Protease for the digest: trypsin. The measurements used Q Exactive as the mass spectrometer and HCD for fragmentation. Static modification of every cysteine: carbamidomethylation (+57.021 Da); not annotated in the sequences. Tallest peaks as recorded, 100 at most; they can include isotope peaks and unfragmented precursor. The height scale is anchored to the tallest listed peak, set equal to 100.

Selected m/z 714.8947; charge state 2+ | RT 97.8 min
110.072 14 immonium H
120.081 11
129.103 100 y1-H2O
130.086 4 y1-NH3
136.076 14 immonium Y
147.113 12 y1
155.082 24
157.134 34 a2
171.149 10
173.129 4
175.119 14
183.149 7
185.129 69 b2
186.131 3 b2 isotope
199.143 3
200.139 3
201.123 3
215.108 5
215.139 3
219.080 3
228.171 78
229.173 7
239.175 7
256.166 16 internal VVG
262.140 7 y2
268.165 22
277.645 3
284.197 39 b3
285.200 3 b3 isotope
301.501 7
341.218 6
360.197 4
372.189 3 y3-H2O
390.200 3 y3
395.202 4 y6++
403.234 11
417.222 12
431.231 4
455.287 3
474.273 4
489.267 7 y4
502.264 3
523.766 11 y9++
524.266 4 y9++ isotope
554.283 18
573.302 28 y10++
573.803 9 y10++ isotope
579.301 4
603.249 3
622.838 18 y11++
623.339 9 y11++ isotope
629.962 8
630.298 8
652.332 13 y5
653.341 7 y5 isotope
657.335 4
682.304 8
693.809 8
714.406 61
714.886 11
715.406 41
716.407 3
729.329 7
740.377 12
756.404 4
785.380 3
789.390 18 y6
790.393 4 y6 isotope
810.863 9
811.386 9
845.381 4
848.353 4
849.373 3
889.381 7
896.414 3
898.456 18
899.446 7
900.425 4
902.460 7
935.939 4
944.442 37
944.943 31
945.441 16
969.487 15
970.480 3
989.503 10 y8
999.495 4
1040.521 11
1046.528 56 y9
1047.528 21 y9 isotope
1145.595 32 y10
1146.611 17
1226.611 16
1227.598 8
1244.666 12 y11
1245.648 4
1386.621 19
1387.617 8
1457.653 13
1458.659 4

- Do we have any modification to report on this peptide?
  No, none to report.

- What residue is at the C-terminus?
  Lysine, written K.

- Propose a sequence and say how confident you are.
  ALVVGSLHYVQDK
Match confidence: 99%
Alternatives: n/a

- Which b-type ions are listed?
  b2 and b3.